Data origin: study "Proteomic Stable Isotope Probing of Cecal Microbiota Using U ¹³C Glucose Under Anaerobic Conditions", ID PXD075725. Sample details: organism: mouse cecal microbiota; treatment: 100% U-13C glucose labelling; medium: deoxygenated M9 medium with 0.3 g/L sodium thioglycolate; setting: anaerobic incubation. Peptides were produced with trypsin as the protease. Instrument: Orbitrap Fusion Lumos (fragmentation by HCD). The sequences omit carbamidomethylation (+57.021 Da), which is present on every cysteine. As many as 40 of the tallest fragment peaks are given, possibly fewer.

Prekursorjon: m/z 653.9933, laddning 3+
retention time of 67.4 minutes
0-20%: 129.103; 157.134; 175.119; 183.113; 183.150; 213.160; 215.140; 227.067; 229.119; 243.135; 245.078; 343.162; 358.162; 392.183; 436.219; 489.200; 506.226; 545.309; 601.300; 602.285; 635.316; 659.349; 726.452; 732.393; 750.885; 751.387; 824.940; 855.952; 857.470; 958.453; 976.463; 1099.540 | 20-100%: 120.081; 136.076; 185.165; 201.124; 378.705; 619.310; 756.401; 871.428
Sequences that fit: {"QVDYILEDIDPNEQIR": "99%"}
Elemental formula: C85H134N22O31
Monoisotopic mass: 1958.9585 Da
Error: -0.2 ppm
Bonds covered: 11 of 15
Neutral mass: 1958.958 Da
What each peak is:
175.119 → y1
545.309 → y4
659.349 → y5
756.401 → y6
378.705 → y6++
871.428 → y7
436.219 → y7++
1099.540 → y9
343.162 → b3
506.226 → b4
619.310 → b5
732.393 → b6
976.463 → b8
489.200 → b4-NH3
601.300 → b5-H2O
602.285 → b5-NH3
958.453 → b8-H2O
201.124 → DI-CO internal
215.140 → LE-CO internal
227.067 → ED-H2O internal
229.119 → DI internal
243.135 → LE internal
245.078 → ED internal
358.162 → LED internal
392.183 → DYI internal
136.076 → Y immonium